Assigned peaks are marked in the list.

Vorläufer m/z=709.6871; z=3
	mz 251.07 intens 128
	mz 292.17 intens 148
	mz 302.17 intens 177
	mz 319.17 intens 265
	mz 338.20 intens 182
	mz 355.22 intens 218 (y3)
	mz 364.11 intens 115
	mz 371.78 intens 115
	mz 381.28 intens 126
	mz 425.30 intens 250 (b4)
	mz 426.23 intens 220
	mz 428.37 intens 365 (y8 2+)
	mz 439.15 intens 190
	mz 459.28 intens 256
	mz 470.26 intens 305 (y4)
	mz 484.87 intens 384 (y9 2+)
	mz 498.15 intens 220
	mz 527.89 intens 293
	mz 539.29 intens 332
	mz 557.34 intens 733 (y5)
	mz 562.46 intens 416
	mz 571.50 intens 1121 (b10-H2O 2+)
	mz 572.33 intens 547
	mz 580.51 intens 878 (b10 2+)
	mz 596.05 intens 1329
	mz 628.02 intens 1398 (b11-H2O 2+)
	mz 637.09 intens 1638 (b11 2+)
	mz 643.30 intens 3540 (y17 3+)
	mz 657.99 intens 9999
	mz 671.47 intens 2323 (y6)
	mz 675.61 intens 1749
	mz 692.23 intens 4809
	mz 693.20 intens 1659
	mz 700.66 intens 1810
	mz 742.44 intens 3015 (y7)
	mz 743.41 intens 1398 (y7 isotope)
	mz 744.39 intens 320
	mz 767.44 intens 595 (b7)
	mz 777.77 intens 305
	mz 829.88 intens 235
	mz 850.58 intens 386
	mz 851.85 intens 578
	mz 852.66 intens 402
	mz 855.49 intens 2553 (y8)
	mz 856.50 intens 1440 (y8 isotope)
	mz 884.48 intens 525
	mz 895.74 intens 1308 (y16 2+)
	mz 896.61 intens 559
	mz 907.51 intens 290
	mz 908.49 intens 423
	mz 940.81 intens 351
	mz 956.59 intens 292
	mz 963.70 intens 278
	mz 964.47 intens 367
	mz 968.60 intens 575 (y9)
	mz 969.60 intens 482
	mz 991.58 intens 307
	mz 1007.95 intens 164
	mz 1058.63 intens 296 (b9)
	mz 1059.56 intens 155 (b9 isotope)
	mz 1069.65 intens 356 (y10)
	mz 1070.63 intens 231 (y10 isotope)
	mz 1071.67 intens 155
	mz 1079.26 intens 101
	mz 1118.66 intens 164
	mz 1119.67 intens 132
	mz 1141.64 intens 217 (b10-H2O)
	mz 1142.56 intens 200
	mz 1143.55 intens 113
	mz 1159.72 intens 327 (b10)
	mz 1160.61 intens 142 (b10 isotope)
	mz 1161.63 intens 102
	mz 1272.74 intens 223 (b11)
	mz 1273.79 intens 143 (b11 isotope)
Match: ISHSNIDYQTLLANSDHAK
Confidence: firm
Share of listed intensity explained: 45%
Cleavages seen: 12 of 18
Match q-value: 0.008
Protein match: Transcription regulatory protein SNF2 (SNF2, P22082)
Position in protein: 458-476
Observed mass: 2126.039 Da
Peptide ends: one end was not made by the enzyme
Order not shown by the fragments: I1-S2, N5-D7, Y8-Q9, H17-K19

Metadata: The sample was prepared from Saccharomyces cerevisiae. The sample: material: Snf2-GFP affinity purification; extract: GFP nanobody pull-down, in-gel trypsin digest. Protease used: trypsin. Run on Orbitrap Fusion. MS2 resolution: low (0.5 m/z tolerance).